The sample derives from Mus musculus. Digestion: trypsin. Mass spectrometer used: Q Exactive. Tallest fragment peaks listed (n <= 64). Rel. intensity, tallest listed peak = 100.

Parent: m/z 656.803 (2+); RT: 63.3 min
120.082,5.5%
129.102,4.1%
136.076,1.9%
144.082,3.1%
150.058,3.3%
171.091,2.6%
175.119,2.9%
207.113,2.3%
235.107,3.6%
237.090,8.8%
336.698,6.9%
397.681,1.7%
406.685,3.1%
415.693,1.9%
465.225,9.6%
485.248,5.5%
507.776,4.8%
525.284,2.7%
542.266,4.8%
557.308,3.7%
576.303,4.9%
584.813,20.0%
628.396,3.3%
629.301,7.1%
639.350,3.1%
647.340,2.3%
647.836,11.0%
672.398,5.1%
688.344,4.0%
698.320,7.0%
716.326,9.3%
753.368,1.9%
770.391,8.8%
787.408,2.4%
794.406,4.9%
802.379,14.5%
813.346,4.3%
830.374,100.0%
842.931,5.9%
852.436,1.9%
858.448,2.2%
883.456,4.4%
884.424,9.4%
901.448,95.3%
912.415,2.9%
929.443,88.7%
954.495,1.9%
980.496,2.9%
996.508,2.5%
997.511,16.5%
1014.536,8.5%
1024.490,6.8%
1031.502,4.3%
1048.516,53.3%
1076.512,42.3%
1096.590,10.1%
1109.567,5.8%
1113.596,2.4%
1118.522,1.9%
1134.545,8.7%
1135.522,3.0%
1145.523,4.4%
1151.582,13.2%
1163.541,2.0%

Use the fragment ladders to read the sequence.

Charge 2+ and m/z 656.803 put the neutral mass of the precursor at 1311.591 Da.

Take a proton (1.007) as the start and read the b series from the N-terminus:
b? 485.248: +484.241 = unidentified residues
b? 542.266: +57.018 = G
b? 629.301: +87.035 = S
b? 716.326: +87.025 = S
b? 830.374: +114.048 = N
b? 929.443: +99.069 = V
b? 1076.512: +147.069 = F
b? 1163.541: +87.029 = S
The gap from the last b ion to the whole peptide (MH+, less water) is 131.05, which corresponds to M

Result: [484.241 Da]GSSNVFSM, incomplete where a mass is shown.

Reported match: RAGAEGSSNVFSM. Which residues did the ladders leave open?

Gap 484.241 -> RAGAE (484.239)
The whole peptide comes to 1311.588 Da, against 1311.591 measured.

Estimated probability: 0.99
Assigned peaks:
120.082: imm F
150.058: y1
207.113: internal FS-28
235.107: internal FS
237.090: y2
406.685: b9-18^2+
415.693: b9^2+
465.225: b10^2+
485.248: b5
542.266: b6
629.301: b7
698.320: b8-18
716.326: b8
802.379: a9
813.346: b9-17
830.374: b9
901.448: a10
912.415: b10-17
929.443: b10
1048.516: a11
1076.512: b11
1145.523: b12-18
1163.541: b12